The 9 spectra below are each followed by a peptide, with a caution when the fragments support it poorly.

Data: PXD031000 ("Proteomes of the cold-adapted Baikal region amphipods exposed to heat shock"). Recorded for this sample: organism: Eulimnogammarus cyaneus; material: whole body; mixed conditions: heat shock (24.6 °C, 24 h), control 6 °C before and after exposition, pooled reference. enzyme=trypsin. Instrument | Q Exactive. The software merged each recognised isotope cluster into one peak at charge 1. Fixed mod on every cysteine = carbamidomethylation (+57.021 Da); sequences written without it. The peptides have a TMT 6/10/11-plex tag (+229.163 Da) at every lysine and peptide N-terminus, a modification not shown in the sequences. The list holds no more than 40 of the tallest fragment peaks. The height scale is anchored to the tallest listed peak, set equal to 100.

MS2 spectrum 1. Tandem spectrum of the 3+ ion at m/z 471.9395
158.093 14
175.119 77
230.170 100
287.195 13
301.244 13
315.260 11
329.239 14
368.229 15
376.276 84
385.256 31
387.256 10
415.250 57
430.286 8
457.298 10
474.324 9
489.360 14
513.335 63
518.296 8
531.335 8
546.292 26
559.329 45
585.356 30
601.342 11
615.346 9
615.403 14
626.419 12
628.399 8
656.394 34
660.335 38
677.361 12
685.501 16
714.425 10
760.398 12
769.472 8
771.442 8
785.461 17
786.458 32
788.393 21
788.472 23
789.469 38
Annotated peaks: 230.170 intact tag; 287.195 b1; 376.276 y1; 387.256 a2; 415.250 b2; 513.335 y2; 518.296 a3; 546.292 b3; 626.419 y3; 660.335 b4; 760.398 a5; 788.393 b5
First choice: GQMNQLHK
Estimated confidence: confident, 99%
Lower-ranked matches: nothing close
Formula: C55[13C]8H106N16[15N]2O16S
Order taken from the database: none

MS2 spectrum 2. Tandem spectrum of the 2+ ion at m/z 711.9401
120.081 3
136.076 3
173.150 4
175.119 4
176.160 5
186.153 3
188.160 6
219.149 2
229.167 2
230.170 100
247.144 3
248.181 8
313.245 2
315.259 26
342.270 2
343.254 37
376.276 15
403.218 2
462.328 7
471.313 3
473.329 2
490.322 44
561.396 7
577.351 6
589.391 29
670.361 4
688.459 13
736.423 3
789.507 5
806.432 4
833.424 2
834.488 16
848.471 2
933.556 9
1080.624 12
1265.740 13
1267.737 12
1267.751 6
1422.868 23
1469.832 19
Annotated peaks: 120.081 F immonium; 219.149 int(FV-CO); 230.170 intact tag; 247.144 int(FV); 315.259 a1; 343.254 b1; 376.276 y1; 462.328 a2; 490.322 b2; 561.396 a3; 577.351 y3; 589.391 b3; 688.459 b4; 789.507 b5; 834.488 y6; 933.556 b7; 1080.624 y8; 1422.868 precursor
First choice: IFVVTGSNK
Estimated confidence: confident, 99%
Lower-ranked matches: nothing close
Formula: C60[13C]8H113N13[15N]2O17
Order taken from the database: none

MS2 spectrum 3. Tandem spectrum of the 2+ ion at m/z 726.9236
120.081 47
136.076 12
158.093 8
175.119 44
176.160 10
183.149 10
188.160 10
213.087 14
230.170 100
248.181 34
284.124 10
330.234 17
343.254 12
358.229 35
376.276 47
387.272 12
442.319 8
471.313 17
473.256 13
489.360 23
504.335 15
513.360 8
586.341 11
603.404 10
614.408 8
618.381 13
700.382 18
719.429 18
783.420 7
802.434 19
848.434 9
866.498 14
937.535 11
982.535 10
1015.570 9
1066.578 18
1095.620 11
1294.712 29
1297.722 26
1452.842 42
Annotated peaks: 120.081 F immonium; 158.093 y1-NH3; 175.119 y1; 230.170 intact tag; 330.234 a1; 358.229 b1; 387.272 y3; 471.313 b2; 618.381 b3; 719.429 b4; 866.498 b5; 937.535 b6; 982.535 y8; 1066.578 b7; 1095.620 y9; 1452.842 precursor
First choice: QLFTFAELVR
Estimated confidence: confident, 99%
Lower-ranked matches: nothing close
Formula: C66[13C]4H110N15[15N]O17
Order taken from the database: L8-V9

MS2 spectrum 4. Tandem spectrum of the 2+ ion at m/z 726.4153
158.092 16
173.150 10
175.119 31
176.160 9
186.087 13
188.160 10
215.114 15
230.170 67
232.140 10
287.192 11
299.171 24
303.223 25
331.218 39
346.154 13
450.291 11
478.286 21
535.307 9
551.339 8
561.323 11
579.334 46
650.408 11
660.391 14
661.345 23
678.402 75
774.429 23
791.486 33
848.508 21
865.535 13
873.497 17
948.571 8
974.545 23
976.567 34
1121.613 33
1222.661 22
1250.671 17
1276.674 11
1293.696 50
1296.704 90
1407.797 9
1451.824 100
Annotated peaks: 158.092 y1-NH3; 175.119 y1; 215.114 y2-NH3; 230.170 intact tag; 232.140 y2; 287.192 b1; 478.286 y4; 561.323 y5-H2O; 579.334 y5; 660.391 y6-H2O; 661.345 b4; 678.402 y6; 774.429 b5; 791.486 y7; 873.497 b6; 974.545 b7; 1121.613 b8; 1451.824 precursor
First choice: GYPNLVTFVGR
Estimated confidence: fairly confident, 95%
Lower-ranked matches: nothing close
Formula: C65[13C]4H107N16[15N]O17
Order taken from the database: Y2-N4

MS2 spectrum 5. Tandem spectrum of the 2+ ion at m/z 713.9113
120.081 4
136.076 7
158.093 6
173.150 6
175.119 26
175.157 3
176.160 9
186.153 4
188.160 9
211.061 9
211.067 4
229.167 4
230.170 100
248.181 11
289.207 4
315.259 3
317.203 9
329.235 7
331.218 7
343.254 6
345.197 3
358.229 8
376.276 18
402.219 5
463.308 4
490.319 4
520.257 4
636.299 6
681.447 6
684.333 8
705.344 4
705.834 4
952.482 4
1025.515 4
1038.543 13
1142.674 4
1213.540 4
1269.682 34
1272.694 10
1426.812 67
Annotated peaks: none
First choice: no reliable match

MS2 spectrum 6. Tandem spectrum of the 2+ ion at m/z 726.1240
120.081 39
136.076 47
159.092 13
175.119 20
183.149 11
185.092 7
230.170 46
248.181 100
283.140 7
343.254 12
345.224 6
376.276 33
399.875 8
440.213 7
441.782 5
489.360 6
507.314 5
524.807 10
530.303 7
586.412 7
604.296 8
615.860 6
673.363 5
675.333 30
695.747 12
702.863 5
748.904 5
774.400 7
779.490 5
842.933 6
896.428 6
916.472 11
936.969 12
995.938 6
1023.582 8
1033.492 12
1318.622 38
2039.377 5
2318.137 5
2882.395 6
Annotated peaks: none
First choice: none found

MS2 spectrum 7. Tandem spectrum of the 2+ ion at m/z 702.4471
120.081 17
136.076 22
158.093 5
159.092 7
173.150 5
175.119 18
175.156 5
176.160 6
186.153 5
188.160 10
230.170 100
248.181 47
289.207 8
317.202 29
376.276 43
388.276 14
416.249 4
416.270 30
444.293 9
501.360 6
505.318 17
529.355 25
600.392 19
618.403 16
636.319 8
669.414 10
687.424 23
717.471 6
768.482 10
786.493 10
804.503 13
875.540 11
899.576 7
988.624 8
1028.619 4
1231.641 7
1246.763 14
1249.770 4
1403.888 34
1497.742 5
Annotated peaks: none
First choice: unassigned

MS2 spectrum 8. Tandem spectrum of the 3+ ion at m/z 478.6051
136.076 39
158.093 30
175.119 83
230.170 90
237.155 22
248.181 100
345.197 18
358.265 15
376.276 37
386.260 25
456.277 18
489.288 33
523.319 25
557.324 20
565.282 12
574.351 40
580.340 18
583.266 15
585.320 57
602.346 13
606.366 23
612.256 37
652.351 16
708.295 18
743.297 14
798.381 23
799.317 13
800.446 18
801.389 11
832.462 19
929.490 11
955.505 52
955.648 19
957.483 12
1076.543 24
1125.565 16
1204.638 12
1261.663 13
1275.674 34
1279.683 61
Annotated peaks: 230.170 intact tag; 237.155 b2++; 358.265 y1-H2O; 376.276 y1; 456.277 b2-NH3; 574.351 a3; 585.320 b3-NH3; 602.346 b3; 606.366 y3; 832.462 y5; 929.490 a6; 957.483 b6
First choice: RSEPEETK
Estimated confidence: leaning, 75%
Lower-ranked matches: nothing close

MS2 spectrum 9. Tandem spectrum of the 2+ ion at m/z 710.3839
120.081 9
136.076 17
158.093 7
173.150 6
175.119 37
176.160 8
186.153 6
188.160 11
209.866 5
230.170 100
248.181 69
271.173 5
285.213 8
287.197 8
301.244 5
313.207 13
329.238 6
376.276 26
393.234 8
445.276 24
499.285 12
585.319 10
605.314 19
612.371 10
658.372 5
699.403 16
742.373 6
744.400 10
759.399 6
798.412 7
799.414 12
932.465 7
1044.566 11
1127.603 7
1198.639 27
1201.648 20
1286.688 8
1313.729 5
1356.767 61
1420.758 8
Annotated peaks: none
First choice: unassigned